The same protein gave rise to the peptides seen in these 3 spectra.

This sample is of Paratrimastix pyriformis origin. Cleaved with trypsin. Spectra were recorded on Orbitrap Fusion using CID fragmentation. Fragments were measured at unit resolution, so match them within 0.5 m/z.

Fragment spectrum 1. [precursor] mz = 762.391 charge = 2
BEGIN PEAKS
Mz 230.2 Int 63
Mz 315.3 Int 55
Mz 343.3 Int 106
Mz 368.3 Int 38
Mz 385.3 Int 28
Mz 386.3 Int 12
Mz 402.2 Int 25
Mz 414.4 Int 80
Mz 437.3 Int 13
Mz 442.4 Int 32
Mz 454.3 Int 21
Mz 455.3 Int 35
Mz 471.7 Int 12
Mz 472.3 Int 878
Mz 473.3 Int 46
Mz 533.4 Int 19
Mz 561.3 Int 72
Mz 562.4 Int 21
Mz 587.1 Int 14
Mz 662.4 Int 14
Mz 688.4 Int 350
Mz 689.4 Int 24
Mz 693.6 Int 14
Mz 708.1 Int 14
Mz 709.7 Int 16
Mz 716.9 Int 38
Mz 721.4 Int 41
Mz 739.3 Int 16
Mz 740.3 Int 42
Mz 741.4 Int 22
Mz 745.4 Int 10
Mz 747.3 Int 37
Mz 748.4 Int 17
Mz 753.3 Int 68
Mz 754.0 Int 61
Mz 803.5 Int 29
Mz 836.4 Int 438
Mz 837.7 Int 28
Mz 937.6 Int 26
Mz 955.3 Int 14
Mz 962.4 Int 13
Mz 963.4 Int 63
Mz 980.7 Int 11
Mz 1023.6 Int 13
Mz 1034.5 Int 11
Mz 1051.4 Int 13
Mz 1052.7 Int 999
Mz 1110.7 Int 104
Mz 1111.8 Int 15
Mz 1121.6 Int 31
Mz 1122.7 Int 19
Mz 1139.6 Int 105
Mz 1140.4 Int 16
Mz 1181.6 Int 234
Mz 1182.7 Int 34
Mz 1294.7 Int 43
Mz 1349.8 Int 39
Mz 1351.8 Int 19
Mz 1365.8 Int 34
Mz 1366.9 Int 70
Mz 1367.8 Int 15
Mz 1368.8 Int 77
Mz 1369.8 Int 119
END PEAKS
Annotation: a1 at 315.3 | b1 at 343.3 | y3-NH3 at 368.3 | y3 at 385.3 | y7^2+ at 402.2 | b2 at 414.4 | y4-H2O at 454.3 | y4-NH3 at 455.3 | y4 at 472.3 | y4 13C at 473.3 | b3 at 561.3 | b3 13C at 562.4 | y6 at 688.4 | y6 13C at 689.4 | b4 at 721.4 | y7 at 803.5 | b5 at 836.4 | b6 at 937.6 | y8 at 963.4 | b7 at 1052.7 | y9 at 1110.7 | y9 13C at 1111.8 | b8-H2O at 1121.6 | b8-H2O 13C at 1122.7 | b8 at 1139.6 | b8 13C at 1140.4 | y10 at 1181.6 | y10 13C at 1182.7 | b10 at 1349.8
What it could be: {"(tmt)-IAFC(cam)DTDSPLR": "99%"}

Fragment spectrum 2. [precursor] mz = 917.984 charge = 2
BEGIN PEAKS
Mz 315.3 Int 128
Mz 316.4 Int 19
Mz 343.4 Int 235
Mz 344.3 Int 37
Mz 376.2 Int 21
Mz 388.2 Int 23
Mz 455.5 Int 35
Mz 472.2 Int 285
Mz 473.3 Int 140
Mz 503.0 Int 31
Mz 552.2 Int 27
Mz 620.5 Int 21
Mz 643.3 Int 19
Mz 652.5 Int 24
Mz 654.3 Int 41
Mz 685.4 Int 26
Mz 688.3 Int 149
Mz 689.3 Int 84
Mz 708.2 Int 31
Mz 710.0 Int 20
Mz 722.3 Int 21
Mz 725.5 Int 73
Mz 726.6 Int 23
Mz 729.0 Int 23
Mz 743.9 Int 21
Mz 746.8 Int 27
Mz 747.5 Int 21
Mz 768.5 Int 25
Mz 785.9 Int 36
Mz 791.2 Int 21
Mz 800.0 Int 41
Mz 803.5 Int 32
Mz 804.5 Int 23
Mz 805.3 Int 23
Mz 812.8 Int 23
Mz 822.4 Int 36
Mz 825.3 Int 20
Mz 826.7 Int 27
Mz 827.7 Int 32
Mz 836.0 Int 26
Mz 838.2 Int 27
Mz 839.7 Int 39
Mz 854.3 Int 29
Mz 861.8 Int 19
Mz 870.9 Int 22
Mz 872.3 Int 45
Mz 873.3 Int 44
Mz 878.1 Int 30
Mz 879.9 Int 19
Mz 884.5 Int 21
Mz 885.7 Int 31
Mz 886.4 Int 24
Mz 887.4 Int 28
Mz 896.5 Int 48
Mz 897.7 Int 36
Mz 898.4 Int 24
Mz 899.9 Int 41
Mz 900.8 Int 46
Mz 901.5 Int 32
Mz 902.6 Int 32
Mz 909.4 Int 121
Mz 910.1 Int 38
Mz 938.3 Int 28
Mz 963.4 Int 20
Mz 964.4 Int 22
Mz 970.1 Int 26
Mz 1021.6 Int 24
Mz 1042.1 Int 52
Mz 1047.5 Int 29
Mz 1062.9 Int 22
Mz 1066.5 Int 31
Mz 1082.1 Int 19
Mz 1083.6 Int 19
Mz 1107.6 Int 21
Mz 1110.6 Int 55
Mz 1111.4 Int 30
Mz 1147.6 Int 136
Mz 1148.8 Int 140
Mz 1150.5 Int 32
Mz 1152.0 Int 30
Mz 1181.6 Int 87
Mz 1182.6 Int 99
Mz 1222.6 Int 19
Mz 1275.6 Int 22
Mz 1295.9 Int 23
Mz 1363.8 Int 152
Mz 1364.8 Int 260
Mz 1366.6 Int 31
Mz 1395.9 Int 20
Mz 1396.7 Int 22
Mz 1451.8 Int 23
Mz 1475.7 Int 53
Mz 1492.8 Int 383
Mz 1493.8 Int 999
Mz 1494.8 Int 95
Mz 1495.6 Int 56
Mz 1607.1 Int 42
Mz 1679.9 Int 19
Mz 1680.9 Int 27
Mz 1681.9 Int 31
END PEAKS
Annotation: a1 at 315.3 | b1 at 343.4 | y4 at 472.2 | y6 at 688.3 | y6 13C at 689.3 | b5 at 725.5 | b5 13C at 726.6 | y7 at 803.5 | y9 at 1110.6 | y9 13C at 1111.4 | b8 at 1147.6 | y10 at 1181.6 | b10 at 1363.8 | y13-NH3 at 1475.7 | y13 at 1492.8
What it could be: {"(tmt)-IPTIAFC(cam)DTDSPLR": "99%"}

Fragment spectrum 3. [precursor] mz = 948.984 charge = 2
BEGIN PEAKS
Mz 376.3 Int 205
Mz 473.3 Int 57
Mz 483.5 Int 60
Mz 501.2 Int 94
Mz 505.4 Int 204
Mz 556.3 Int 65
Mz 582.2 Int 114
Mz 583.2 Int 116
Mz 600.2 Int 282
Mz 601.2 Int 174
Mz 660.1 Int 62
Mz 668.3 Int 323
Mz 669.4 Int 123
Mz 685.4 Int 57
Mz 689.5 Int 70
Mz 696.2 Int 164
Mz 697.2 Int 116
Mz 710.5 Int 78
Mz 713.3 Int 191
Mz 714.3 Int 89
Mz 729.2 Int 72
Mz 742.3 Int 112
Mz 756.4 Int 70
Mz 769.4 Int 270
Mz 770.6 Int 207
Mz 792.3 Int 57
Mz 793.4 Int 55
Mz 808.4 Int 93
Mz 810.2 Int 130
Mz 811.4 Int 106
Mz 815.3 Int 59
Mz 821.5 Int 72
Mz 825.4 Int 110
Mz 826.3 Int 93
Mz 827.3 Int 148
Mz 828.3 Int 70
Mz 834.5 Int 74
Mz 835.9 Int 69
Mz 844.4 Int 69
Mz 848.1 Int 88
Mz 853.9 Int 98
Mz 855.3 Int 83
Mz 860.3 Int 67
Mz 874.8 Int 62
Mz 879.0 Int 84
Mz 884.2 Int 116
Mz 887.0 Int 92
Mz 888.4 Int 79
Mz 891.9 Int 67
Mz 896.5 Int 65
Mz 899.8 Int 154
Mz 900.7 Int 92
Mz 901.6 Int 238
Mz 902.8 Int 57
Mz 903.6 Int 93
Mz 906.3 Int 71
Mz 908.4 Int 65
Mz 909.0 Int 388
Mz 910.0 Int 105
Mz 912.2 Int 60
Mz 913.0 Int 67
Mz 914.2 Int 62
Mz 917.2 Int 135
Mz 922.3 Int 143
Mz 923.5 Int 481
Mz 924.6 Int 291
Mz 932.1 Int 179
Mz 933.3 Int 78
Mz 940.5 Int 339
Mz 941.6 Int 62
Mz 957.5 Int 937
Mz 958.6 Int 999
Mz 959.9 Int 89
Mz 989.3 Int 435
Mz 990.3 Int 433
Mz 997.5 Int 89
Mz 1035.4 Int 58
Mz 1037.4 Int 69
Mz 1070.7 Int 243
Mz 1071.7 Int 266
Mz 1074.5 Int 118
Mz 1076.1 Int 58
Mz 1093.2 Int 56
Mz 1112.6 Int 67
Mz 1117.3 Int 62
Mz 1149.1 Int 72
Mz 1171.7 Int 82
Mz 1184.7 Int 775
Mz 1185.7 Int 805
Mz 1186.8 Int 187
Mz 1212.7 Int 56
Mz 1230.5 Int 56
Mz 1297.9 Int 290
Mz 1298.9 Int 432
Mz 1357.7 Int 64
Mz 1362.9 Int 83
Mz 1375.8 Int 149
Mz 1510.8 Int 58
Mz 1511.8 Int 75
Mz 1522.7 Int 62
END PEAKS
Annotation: y1 at 376.3 | a5 at 473.3 | b5 at 501.2 | y2 at 505.4 | b6-H2O at 582.2 | b6-NH3 at 583.2 | b6 at 600.2 | y3 at 668.3 | y3 13C at 669.4 | a7 at 685.4 | b7 at 713.3 | b7 13C at 714.3 | y4 at 769.4 | b8 at 827.3 | b8 13C at 828.3 | b9-H2O at 922.3 | b9-NH3 at 923.5 | b9-NH3 13C at 924.6 | y6 at 957.5 | b10 at 997.5 | y7 at 1070.7 | y8 at 1184.7 | b12-NH3 at 1212.7 | y9 at 1297.9 | y11 at 1510.8
What it could be: {"DDGVNVINIGMTYEK(tmt)": "99%"}

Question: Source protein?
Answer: Small ribosomal subunit protein uS2 (PAPYR_6278, A0ABQ8UFG5).

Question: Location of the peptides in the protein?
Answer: DDGVNVINIGMTYEK (354-368), IPTIAFCDTDSPLR (453-466), IAFCDTDSPLR (456-466).

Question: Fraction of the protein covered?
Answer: Residues covered: 29; residues in the protein: 589; coverage: 5%.